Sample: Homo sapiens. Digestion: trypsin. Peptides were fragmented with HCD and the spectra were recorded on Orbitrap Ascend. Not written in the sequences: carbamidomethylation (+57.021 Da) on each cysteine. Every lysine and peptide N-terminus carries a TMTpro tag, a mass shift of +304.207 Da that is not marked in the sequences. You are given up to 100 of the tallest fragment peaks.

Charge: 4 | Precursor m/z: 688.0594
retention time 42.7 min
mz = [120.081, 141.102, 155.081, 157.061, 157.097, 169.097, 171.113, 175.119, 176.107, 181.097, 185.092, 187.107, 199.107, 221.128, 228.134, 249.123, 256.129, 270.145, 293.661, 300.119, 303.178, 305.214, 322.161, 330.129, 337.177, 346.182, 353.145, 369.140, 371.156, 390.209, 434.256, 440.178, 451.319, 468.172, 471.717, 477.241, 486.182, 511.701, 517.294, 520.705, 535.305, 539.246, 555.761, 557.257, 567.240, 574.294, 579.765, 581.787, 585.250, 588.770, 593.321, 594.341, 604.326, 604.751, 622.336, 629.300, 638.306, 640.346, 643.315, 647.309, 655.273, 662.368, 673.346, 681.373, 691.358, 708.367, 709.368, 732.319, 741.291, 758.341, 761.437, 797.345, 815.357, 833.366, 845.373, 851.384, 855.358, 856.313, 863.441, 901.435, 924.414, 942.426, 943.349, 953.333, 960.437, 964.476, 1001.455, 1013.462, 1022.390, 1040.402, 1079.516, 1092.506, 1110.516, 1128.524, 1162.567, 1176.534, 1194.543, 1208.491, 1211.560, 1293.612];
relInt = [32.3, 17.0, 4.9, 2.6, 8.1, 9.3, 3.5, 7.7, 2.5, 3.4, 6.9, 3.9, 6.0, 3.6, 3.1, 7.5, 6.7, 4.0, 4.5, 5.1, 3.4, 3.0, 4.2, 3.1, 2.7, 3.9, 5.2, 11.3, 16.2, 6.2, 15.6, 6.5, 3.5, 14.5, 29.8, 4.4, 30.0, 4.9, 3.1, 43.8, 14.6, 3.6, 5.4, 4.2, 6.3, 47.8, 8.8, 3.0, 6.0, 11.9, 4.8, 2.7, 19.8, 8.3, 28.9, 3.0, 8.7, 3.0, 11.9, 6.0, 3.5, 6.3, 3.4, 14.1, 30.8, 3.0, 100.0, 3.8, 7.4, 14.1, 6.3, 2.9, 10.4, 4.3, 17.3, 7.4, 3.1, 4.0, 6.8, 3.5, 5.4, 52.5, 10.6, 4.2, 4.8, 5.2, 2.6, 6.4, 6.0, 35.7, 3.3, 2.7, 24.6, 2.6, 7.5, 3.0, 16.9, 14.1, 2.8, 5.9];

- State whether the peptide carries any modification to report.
  Yes, the following: phosphorylation on S18.

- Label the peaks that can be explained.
  175.12 → y1 +R
303.18 → y2 +Q
390.21 → y3 +S
477.24 → y4 +S
574.29 → y5 +P
741.29 → y6 +S(+79.97)
856.31 → y7 +D
943.35 → y8 +S
1040.40 → y9 +P
520.71 → y9++
1208.49 → y11 +PA
604.75 → y11++
655.27 → y12++ +T
434.26 → b1 +E
535.31 → b2 +T
622.34 → b3 +S
709.37 → b4 +S
863.44 → b6 +PG
1079.52 → b8 +TD
1194.54 → b9 +D
1293.61 → b10 +V
643.32 → y6-H3PO4
322.16 → y6-H3PO4++
758.34 → y7-H3PO4
845.37 → y8-H3PO4
942.43 → y9-H3PO4
1022.39 → y9-H2O
471.72 → y9-H3PO4++
511.70 → y9-H2O++
1013.46 → y10-H3PO4
1110.52 → y11-H3PO4
555.76 → y11-H3PO4++
1211.56 → y12-H3PO4
517.29 → b2-H2O
604.33 → b3-H2O
691.36 → b4-H2O
1176.53 → b9-H2O
594.34 → a3
681.37 → a4
141.10 → internal-PA-CO
155.08 → internal-PG
157.10 → internal-SP-CO
169.10 → internal-PA
171.11 → internal-TP-CO
181.10 → internal-TP-H2O
185.09 → internal-SP
199.11 → internal-TP
221.13 → internal-FT-CO
249.12 → internal-FT
256.13 → internal-PGT
270.15 → internal-TPA
300.12 → internal-PSD
330.13 → internal-DDV
371.16 → internal-PGTD
486.18 → internal-PGTDD
585.25 → internal-PGTDDV
120.08 → F immonium
305.21 → whole tag

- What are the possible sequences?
  ETSSPGTDDVFTPAPSDS(+79.97)PSSQR
Match confidence: firm, 99%

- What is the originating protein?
  Sodium/hydrogen exchanger 1 (SLC9A1, P19634), residues 768 to 790.

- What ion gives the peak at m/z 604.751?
  The ion y11++ accounts for m/z 604.751: the last 11 residues (PAPSDSPSSQR), charge 2+.